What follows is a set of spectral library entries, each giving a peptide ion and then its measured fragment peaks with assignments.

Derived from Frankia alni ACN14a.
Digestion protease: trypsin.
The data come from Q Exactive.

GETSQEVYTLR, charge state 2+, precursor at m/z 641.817
BEGIN PEAKS
101.072,188 Imm-Q
102.055,69 Imm-E
110.072,273
129.102,324
130.087,76
136.076,116 Imm-Y
141.066,223
147.113,182
155.081,87
159.077,517 a2
161.092,139 internal-TS-CO
169.134,93
171.077,201 internal-TS-H2O
175.119,656 y1
183.150,115
187.072,857 b2
189.087,166 internal-TS
197.128,70
211.144,184
216.098,179 internal-SQ
221.104,71
226.119,224
244.129,116
258.110,81 internal-QE
261.156,279
270.108,198 b3-H2O
288.119,236 b3
288.203,197 y2
299.135,77
334.188,87
339.130,104
345.141,74 internal-SQE
357.138,149 b4-H2O
389.251,397 y3
445.740,220 y7-H2O++
486.256,137
486.754,360
530.777,70
552.315,905 y4
559.320,101
584.814,336
602.310,88
604.319,86
610.823,84
630.360,83
632.359,72
651.384,725 y5
701.396,79
703.406,87
762.411,81 y6-H2O
780.426,999 y6
834.437,81
835.444,140
890.470,154 y7-H2O
891.460,254 y7-NH3
908.484,700 y7
926.502,128
972.502,172
977.508,71 y8-H2O
978.492,77 y8-NH3
995.517,620 y8
1000.541,139
1071.573,82
1096.565,299 y9
END PEAKS
Certainty: 99%

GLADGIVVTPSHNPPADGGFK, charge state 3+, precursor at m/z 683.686
BEGIN PEAKS
143.118,918 a2
171.113,639 b2
171.149,97 internal-VV-CO
175.119,216
185.165,103
199.144,126 internal-VV
201.087,90
219.149,283
226.118,97
242.150,153 b3
244.093,159 internal-ADG
247.145,209
270.180,120 internal-GIV
272.172,877
283.142,145
286.140,177 internal-DGI
301.187,167
311.171,127
318.181,120
329.183,138 a4
343.161,95
354.178,113
355.070,139
357.176,206 b4
359.028,292
385.209,110 internal-DGIV
394.175,99
408.226,288 y4
425.239,162
429.088,209
436.193,149 internal-PSHN
456.239,100
458.171,133
496.298,88
499.289,132
520.252,137 y10++
537.242,94
603.293,106 y12-H2O++
612.293,490 y12++
647.347,132
662.817,367 y13++
681.383,225
691.343,144 y7
712.351,197 y14++
729.402,113
735.382,106
761.886,381 y15++
770.390,89 y8-H2O
788.394,999 y8
807.415,88
846.937,141 y17++
849.469,280
856.450,104
902.437,254 y9
904.446,96 y18++
940.463,115
963.509,127
979.469,154
1050.506,159
1121.546,191
1223.580,481 y12
1271.628,100
1324.621,171 y13
1457.698,92
END PEAKS
Certainty: 99%

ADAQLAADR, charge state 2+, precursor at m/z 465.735
BEGIN PEAKS
70.066,164
72.082,221
84.081,142
86.097,999 Imm-L/I
89.071,82
101.072,118 Imm-Q
112.087,82 Imm-R-NH3
115.087,90
129.103,118
141.066,162
141.102,46
157.109,70 y1-H2O
157.134,658 internal-LA-CO
158.092,88 y1-NH3
159.077,253 a2
169.097,60
171.149,48
173.093,85
175.119,654 y1
183.077,52
185.129,500 internal-LA
187.071,440 b2
200.103,302 internal-AQ
201.087,176
216.239,28
240.097,45 b3-H2O
257.125,132
258.109,188 b3
272.171,370
273.119,49 y2-NH3
275.136,102
290.146,69 y2
300.155,93
315.130,73 internal-DAQ
328.179,126 y6-H2O++
329.193,81
361.026,76
361.183,210 y3
362.027,149
368.157,53 b4-H2O
370.705,53
379.711,62
380.692,51
386.166,52 b4
432.086,55
432.220,661 y4
443.934,57
444.267,49
456.767,204
460.289,56
489.224,70
545.305,752 y5
560.261,309
576.280,65
590.326,91
656.346,170
661.365,59
673.362,160 y6
675.286,209
727.443,46
744.405,122 y7
746.326,442
755.448,43
817.361,193
END PEAKS
Certainty: 99%

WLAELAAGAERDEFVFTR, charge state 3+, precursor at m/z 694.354
BEGIN PEAKS
144.081,34
157.133,16 internal-LA-CO
158.094,18 y1-NH3
159.092,220 Imm-W
168.081,17
170.060,108
173.092,19 internal-AE-CO
175.119,78 y1
185.129,42 internal-LA
187.087,58
198.128,18
200.143,121
201.087,39 internal-AE
210.127,17
227.155,57
255.149,277
259.141,33 y2-NH3
272.176,449 a2
274.187,27
283.144,50
300.171,138 b2
314.172,64 internal-LAE
326.187,50 y5-H2O++
354.181,33
364.209,25
364.710,26
371.207,45 b3
385.208,20 internal-AELA
406.210,28 y3-NH3
423.237,31 y3
455.229,52
483.225,34
500.251,17 b4
535.274,40 y8++
630.356,29
633.341,16
663.826,85 y11++
669.372,50 y5
688.677,16 precursor-NH3+++
699.345,148 y12++
727.410,65
732.411,20
734.864,285 y13++
740.406,21
786.465,18
791.405,263 y14++
798.415,66 y6
846.916,36 y15-H2O++
847.424,42 y15-H2O++ isotope
855.927,226 y15++
873.937,21
882.439,22 y16-H2O++
891.445,999 y16++
913.449,28 y7
914.441,19
947.988,287 y17++
975.491,33
984.478,29
1057.572,41
1181.561,16 y9-NH3
1309.615,37 y11-NH3
1359.669,22
1380.655,26 y12-NH3
1451.695,17 y13-NH3
END PEAKS
Certainty: 99%

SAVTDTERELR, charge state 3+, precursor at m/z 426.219
BEGIN PEAKS
89.072,44
101.072,156
110.072,216
112.087,69 Imm-R-NH3
115.051,129
120.081,170
127.087,42
129.066,50
129.103,189
131.082,939 a2
136.076,160
143.118,142 internal-AV-CO
147.113,101
149.024,98
155.082,42
158.092,72 y1-NH3
159.077,414 b2
171.113,42 internal-AV
173.129,103 internal-VT-CO
175.119,371 y1
183.077,70
187.108,70
199.181,187
200.103,118
201.123,89 internal-VT
215.140,40
217.082,58 internal-TD
227.176,64
232.140,51
234.145,64
287.176,85 y4++
288.203,326 y2
327.174,71
347.230,157
364.720,47
381.880,69
382.212,80
402.223,403 y6++
420.225,45
438.255,69
456.293,73
459.736,150 y7++
460.315,45
466.252,41
477.281,47
481.770,225
484.217,80
488.247,45
508.779,78
510.260,830 y8++
517.288,380
537.780,45
543.324,44
550.790,108 y9-H2O++
559.794,999 y9++
572.806,148
581.822,58
595.311,112 y10++
597.299,49
732.311,58
786.409,51 y6-NH3
831.388,74
901.442,52 y7-NH3
1002.497,57
END PEAKS
Certainty: 90%

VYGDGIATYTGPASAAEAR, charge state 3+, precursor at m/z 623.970
BEGIN PEAKS
129.103,91
130.087,49
136.076,999 Imm-Y
141.102,96 internal-PA-CO
143.118,96 internal-GI-CO
147.113,50
155.082,132 internal-GP
159.077,53 internal-TG
169.098,101 internal-PA
171.113,163 internal-GI
175.119,275 y1
226.119,57 internal-GPA
230.079,47 internal-GDG
235.144,428 a2
237.123,76 internal-TY-CO
246.156,337 y2
247.109,60 internal-TY-H2O
256.128,60 internal-TGP
263.139,127 b2
265.118,58 internal-TY
286.140,130 internal-DGI
288.083,67
297.156,76
304.162,50
315.167,59
348.157,46
375.198,75 y3
377.178,143
377.694,55 y8-H2O++
386.699,235 y8++
401.167,161
446.236,235 y4
478.229,80
486.257,62
490.263,165
506.223,61
517.274,280 y5
560.287,46
577.296,74
604.303,609 y6
606.296,55
619.305,238
659.365,49
660.299,56
675.342,339 y7
701.693,46
734.332,523
743.349,52
744.709,90
759.367,136 b8-H2O
772.396,656 y8
813.420,48
814.434,56
829.417,621 y9
847.417,208
860.419,85
897.453,48
930.463,334 y10
962.443,168
1077.470,200
1093.528,74 y11
1134.493,464
1194.578,55 y12
1265.628,52
END PEAKS
Certainty: 99%